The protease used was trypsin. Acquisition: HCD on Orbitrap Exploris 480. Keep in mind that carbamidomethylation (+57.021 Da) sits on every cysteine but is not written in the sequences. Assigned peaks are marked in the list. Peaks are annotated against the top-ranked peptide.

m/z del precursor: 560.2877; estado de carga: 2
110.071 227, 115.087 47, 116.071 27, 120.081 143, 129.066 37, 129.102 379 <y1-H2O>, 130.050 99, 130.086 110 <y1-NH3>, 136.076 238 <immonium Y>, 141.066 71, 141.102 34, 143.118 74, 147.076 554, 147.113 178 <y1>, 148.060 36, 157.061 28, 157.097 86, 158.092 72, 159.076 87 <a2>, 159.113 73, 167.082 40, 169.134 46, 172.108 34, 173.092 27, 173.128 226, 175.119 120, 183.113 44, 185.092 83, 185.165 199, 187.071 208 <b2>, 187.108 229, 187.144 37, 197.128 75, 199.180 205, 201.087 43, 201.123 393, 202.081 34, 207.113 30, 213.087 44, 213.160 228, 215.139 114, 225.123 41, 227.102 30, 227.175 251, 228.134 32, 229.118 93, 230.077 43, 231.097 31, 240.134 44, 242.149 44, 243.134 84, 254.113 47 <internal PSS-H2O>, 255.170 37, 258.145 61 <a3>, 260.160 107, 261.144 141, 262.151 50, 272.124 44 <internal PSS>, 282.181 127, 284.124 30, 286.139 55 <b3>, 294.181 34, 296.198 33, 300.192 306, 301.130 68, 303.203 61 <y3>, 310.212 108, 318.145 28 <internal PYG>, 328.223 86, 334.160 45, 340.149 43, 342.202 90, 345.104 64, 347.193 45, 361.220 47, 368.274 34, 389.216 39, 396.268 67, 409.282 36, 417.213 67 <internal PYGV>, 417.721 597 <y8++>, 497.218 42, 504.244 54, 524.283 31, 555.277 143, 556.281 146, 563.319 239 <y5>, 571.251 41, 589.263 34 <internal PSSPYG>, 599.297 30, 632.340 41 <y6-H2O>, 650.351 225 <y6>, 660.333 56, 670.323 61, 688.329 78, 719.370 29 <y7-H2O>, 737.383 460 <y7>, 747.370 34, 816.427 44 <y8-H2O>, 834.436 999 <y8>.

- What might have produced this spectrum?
  ADVPSSPYGVK
Probability: 99%

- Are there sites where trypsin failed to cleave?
  None present.

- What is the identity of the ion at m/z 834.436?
  It is y8 at m/z 834.436: the last 8 residues (PSSPYGVK), charge 1+.